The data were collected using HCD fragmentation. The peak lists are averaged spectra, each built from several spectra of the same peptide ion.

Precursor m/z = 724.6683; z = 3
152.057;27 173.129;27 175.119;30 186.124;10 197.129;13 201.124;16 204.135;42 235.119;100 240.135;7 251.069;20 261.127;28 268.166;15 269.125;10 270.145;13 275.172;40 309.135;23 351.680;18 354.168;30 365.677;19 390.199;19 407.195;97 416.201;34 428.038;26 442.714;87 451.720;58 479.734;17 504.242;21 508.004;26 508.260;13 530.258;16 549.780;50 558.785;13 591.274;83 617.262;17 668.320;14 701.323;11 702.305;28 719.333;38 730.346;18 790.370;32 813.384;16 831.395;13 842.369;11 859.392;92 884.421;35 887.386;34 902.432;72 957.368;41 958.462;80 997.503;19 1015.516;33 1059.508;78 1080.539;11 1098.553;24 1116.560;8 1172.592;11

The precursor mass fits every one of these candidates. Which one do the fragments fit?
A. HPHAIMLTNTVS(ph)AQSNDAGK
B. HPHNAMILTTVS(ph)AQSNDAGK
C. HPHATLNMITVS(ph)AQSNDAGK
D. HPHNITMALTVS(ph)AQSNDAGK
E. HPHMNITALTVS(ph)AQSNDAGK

Result: E, HPHMNITALTVS(ph)AQSNDAGK.

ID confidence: 0.99
Fragment ions:
| m/z | ion |
|---|---|
| 204.135 | y2 |
| 275.172 | y3 |
| 390.199 | y4 |
| 504.242 | y5 |
| 591.274 | y6 |
| 719.333 | y7 |
| 790.370 | y8 |
| 957.368 | y9 |
| 235.119 | b2 |
| 617.262 | b5 |
| 309.135 | b5^2+ |
| 730.346 | b6 |
| 365.677 | b6^2+ |
| 831.395 | b7 |
| 416.201 | b7^2+ |
| 902.432 | b8 |
| 451.720 | b8^2+ |
| 1015.516 | b9 |
| 508.260 | b9^2+ |
| 1116.560 | b10 |
| 558.785 | b10^2+ |
| 186.124 | y2-H2O |
| 701.323 | y7-H2O |
| 702.305 | y7-NH3 |
| 859.392 | y9-H3PO4 |
| 958.462 | y10-H3PO4 |
| 479.734 | y10-H3PO4^2+ |
| 1059.508 | y11-H3PO4 |
| 530.258 | y11-H3PO4^2+ |
| 1172.592 | y12-H3PO4 |
| 354.168 | b3-H2O |
| 813.384 | b7-H2O |
| 407.195 | b7-H2O^2+ |
| 884.421 | b8-H2O |
| 442.714 | b8-H2O^2+ |
| 997.503 | b9-H2O |
| 1098.553 | b10-H2O |
| 549.780 | b10-H2O^2+ |
| 173.129 | int TV-CO |
| 201.124 | int TV |